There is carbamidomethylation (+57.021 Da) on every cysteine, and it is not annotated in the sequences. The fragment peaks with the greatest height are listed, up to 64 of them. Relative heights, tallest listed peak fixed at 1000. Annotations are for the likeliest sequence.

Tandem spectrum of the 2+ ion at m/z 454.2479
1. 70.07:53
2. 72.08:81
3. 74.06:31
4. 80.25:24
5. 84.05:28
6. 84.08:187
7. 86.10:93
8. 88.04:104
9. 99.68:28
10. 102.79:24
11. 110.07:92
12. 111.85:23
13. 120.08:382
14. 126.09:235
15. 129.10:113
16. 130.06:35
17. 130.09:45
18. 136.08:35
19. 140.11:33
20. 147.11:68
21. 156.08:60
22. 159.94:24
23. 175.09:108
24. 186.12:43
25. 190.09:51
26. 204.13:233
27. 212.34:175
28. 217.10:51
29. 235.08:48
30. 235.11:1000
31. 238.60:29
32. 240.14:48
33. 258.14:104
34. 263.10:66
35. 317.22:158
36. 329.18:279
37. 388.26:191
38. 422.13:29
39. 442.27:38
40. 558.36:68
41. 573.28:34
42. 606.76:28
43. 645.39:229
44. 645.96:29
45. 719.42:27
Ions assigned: y1 +K 147.11; y2 +G 204.13; y3 +L 317.22; y4 +A 388.26; y5 +K[Acetyl] 558.36; y6 +S 645.39; b2 +DF 263.10; y1-H2O 129.10; y1-NH3 130.09; y2-H2O 186.12; a1 88.04; a2 235.11; internal SK[Acetyl]-H2O 240.14; internal SK[Acetyl] 258.14; internal SK[Acetyl]A 329.18; internal SK[Acetyl]AL 442.27; immonium K-NH3 84.08; immonium L/I 86.10; immonium F 120.08; immonium K(ac)-NH3 126.09
Ranked matches: {"DFSK[Acetyl]ALGK": "99%"}
Molecular formula: C41H66N10O13; Calculated mass: 906.4811 Da; Mass error: +0.2 ppm; Intensity explained: 76%; Bonds covered: 6 of 7; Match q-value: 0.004; Protein's organism: Homo sapiens; Neutral mass: 906.481 Da

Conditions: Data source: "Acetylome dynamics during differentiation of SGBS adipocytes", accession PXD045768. organism=Homo sapiens. Recorded for this sample: strain: SGBS; material: differentiating adipocytes (cells); treatment: adipogenic differentiation; extract: acetyl-lysine immunoaffinity enriched peptides. Proteolysis: trypsin. MS instrument: Q Exactive HF.